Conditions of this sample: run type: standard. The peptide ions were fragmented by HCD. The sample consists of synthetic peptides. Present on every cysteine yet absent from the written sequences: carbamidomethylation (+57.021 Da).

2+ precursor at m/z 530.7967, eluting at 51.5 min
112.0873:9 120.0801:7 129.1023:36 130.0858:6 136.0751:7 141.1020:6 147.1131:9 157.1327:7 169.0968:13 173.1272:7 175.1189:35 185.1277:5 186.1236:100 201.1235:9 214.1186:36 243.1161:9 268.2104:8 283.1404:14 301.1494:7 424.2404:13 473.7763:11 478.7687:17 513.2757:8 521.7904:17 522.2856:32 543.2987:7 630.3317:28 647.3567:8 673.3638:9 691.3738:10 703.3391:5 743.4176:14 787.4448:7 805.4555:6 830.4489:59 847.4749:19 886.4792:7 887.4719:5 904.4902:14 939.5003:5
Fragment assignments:
112.0873 → immonium R-NH3
173.1272 → internal SL-CO
175.1189 → y(1)
186.1236 → a(2)
201.1235 → internal SL
214.1186 → b(2)
283.1404 → b(3)-H2O
301.1494 → b(3)
424.2404 → y(7)^2
473.7763 → y(8)^2
521.7904 → precursor-H2O^2
522.2856 → precursor-NH3^2
543.2987 → y(4)-NH3
630.3317 → y(5)-NH3
647.3567 → y(5)
743.4176 → y(6)-NH3
830.4489 → y(7)-NH3
847.4749 → y(7)
886.4792 → b(8)
Hits:
  NVSLSTQRR [0.99]
Formula: C42H77N17O15
Calculated monoisotopic mass: 1059.5785 Da
Share of listed intensity explained: 69%
Cleavages seen: 5 of 8
Measured neutral mass: 1059.579 Da
Residues the ladder does not order: S5-R8